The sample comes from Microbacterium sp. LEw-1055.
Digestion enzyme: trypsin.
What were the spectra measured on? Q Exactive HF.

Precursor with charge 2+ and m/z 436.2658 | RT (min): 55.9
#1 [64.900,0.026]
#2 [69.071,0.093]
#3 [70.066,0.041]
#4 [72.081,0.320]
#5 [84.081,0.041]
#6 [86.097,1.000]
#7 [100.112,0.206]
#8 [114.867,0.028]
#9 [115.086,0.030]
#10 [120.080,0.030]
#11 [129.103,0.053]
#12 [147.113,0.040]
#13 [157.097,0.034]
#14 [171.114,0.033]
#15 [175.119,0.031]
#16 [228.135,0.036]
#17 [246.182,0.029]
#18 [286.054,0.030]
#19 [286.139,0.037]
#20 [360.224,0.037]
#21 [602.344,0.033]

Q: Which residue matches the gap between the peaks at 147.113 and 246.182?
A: Gap: 99.069 | Match: valine (V) | Residue mass: 99.068

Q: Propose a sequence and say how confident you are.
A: IGVELNVK (99%)

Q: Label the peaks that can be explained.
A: 72.08 -> imm(V) | 84.08 -> imm(K-NH3) | 86.10 -> imm(L/I) | 129.10 -> y(1)-H2O+ | 147.11 -> y(1)+ | 157.10 -> internal GV | 171.11 -> b(2)+ | 228.14 -> internal LN | 246.18 -> y(2)+ | 286.14 -> internal GVE | 360.22 -> y(3)+